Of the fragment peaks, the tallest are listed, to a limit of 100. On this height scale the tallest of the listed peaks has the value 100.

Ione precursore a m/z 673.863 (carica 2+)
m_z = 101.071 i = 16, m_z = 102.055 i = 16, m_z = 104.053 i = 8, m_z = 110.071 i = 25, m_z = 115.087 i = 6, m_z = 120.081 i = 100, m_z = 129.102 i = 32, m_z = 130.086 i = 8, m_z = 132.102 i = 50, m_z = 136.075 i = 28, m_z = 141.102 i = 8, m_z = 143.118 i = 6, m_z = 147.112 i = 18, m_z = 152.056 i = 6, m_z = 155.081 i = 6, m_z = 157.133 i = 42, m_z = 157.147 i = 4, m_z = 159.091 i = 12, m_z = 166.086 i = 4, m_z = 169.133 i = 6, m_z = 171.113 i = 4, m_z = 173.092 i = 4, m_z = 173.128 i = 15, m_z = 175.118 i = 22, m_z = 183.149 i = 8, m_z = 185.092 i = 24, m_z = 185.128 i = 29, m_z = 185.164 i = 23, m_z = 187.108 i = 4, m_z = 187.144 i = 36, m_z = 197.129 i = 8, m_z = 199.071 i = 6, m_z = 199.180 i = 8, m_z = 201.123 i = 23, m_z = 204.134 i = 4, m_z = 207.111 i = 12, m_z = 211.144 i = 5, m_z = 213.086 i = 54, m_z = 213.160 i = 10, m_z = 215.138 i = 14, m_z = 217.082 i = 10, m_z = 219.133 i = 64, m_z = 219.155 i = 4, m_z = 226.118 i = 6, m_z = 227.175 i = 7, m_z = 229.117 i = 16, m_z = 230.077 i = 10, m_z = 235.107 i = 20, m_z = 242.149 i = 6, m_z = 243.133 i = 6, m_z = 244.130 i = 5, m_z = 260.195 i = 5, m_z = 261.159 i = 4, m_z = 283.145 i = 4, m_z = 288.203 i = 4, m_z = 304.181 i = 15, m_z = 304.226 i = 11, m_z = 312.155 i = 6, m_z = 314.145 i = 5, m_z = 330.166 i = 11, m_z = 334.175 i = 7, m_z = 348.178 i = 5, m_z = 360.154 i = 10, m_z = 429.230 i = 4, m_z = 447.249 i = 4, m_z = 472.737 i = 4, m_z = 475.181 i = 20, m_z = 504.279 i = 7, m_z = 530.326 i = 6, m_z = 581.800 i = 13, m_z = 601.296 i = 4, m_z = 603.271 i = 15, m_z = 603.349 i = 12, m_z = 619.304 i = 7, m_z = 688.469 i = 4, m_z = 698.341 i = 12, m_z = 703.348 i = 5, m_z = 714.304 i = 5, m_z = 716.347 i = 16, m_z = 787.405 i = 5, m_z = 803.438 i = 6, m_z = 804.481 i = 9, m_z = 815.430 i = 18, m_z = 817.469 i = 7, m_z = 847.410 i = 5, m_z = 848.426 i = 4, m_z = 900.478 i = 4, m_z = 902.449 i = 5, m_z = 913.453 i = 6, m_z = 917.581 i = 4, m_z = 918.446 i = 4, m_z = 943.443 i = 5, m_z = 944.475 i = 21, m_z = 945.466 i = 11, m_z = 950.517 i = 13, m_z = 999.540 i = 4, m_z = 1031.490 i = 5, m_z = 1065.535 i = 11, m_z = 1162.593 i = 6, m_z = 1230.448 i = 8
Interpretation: LAPDFDKIVESL
Assignment confidence: 99%
Modified residues: none
Elemental formula: C62H99N13O20
Intensity explained: 37%
Backbone bonds with an ion: 9 of 11
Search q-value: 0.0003
Taxon: Callithrix jacchus
Peptide ends: one end was not made by the enzyme
Order taken from the database: L1-A2, D6-K7
Fragment annotation:
imm(E): 102.055
imm(F): 120.081
y1+: 132.102
a2+: 157.133
b2+: 185.128
y2-H2O+: 201.123
y2+: 219.133
y3-H2O+: 330.166
y3+: 348.178
int PDF: 360.154
y4-H2O+: 429.230
y4+: 447.249
int PDFD: 475.181
int FDKI: 504.279
y10++: 581.800
int PDFDK: 603.271
b7+: 787.405
y7+: 803.438
b8+: 900.478
y8+: 950.517
b9+: 999.540
y9+: 1065.535
y10+: 1162.593

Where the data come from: Organisms in this study: Callithrix jacchus and Mus musculus. Experimental condition: health: normal; time: adult; extract: postsynaptic density fraction. Digestion enzyme: trypsin. MS/MS on Q Exactive HF-X, fragmentation by HCD.